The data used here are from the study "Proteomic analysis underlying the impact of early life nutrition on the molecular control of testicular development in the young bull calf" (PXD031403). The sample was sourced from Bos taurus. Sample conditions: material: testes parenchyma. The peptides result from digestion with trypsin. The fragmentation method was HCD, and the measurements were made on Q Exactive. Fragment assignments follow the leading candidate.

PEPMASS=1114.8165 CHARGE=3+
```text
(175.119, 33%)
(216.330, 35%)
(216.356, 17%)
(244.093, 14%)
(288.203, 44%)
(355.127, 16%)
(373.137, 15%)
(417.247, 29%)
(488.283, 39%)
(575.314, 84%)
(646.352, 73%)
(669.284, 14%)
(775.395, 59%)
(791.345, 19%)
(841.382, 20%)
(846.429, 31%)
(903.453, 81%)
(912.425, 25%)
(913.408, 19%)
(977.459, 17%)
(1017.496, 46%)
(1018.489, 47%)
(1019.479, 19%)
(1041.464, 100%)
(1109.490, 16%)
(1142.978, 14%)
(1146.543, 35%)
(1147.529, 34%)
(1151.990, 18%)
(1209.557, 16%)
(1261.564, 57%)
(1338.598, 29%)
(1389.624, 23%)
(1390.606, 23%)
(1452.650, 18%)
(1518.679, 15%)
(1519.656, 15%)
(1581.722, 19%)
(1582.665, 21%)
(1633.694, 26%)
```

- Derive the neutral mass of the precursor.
  The expression (m/z − 1.00728) × 3 evaluates to 3341.428 Da.

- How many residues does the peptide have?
  31 residues long.

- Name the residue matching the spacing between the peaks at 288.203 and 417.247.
  They sit 129.044 apart, and that matches glutamate (E) (residue mass 129.043).

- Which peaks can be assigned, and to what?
  175.119 = y1 +R; 288.203 = y2 +L; 417.247 = y3 +E; 488.283 = y4 +A; 575.314 = y5 +S; 646.352 = y6 +A; 775.395 = y7 +E; 846.429 = y8 +A; 903.453 = y9 +G; 1017.496 = y10 +N; 1146.543 = y11 +E; 1261.564 = y12 +D; 1389.624 = y13 +Q; 1518.679 = y14 +E; 1633.694 = y15 +D; 841.382 = b8; 912.425 = b9 +A; 1041.464 = b10 +E; 1209.557 = b12 +PA; 1338.598 = b13 +E; 1452.650 = b14 +N; 791.345 = b15^2 +E; 1142.978 = y21-NH3^2; 244.093 = internal EN; 355.127 = internal ENE-H2O; 373.137 = internal ENE; 669.284 = internal PAENEQ

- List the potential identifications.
  #1 TAM[+15.9949]STPHVAEPAENEQDEQDENGAEASAELR	99%

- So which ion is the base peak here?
  Ion: b10. m/z: 1041.464. Corresponds to the first 10 residues (TAMSTPHVAE), charge 1+.

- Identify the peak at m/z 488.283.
  It is y4 at m/z 488.283: the last 4 residues (AELR), charge 1+.

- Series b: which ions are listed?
  b8, b9, b10, b12, b13, b14 and b15.